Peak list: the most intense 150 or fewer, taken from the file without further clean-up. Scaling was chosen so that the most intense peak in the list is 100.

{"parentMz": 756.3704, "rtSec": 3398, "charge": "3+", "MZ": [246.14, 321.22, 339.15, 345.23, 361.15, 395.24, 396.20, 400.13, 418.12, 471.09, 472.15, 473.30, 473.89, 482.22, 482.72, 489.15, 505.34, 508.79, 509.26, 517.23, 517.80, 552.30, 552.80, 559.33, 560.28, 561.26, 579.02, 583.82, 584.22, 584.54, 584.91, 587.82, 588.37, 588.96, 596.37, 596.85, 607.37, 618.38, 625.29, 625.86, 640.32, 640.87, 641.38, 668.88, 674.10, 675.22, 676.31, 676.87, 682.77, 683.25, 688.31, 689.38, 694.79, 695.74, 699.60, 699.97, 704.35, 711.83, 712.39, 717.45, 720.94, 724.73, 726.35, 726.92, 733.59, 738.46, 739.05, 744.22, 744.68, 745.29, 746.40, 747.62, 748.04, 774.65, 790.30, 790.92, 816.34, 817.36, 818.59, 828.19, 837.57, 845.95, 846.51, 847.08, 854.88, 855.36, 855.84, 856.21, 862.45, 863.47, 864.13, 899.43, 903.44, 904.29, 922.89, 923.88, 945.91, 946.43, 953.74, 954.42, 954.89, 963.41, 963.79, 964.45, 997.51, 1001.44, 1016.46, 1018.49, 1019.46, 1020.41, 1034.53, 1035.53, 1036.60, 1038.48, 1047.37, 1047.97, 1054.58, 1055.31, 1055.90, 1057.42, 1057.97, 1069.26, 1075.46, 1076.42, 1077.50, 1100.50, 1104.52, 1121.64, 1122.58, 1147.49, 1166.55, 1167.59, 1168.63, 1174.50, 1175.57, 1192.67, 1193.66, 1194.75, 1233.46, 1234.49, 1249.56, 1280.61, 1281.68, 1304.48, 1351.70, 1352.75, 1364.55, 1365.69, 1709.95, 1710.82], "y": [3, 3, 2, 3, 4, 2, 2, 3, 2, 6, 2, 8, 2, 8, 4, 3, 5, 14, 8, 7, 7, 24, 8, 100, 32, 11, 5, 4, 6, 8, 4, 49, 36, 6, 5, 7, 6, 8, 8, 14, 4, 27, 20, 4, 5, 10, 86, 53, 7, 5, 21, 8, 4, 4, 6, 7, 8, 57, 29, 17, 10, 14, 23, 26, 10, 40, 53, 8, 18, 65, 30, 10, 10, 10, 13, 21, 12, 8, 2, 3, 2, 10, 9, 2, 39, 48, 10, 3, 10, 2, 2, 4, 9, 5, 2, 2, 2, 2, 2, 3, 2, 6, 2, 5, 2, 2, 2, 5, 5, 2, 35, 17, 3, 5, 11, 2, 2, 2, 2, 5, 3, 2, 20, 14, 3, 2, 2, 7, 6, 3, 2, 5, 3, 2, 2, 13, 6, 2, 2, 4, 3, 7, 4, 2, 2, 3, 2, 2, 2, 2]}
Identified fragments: 559.33 y(5), 745.29 y(7), 855.36 b(15)++, 1034.53 b(7), 560.28 y(5) iso1, 746.40 y(7) iso1, 726.35 b(12)++, 688.31 y(6), 1075.46 y(11), 1035.53 b(7) iso1, 717.45 b(12)-H2O++, 1076.42 y(11) iso1, 790.30 b(14)++, 1192.67 b(9), 816.34 y(8), 1047.37 b(19)++, 845.95 b(15)-H2O++, 862.45 b(5), 903.44 y(9), 618.38 b(3), 625.29 b(10)++, 817.36 y(8) iso1, 689.38 y(6) iso1, 1121.64 b(8), 1193.66 b(9) iso1, 1018.49 y(10), 505.34 b(2), 1057.42 y(11)-H2O, 904.29 y(9) iso1, 361.15 y(3), 246.14 y(2), 1249.56 b(10), 863.47 b(5) iso1
Best match: [+304.2071]-TVLDETASAGDSAGEPTDAR - 0.99
Formula: C86[13C]7H152N24[15N]2O39; Theoretical neutral mass: 2266.0886 Da; Mass error: +0.4 ppm; Matched intensity: 36%; Backbone bonds with an ion: 15 of 19; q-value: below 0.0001; Taxon: Streptomyces formicae

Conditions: Biological source: Streptomyces formicae. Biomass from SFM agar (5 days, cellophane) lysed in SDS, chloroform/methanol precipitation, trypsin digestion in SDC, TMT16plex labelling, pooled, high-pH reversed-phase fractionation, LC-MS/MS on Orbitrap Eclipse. Sample details: material: whole-cell biomass; medium: SFM agar; time: 5 days growth. The protease here was trypsin. Note that the data were acquired on Orbitrap Eclipse with CID fragmentation. Low-resolution MS/MS; allow 0.5 m/z on fragment masses.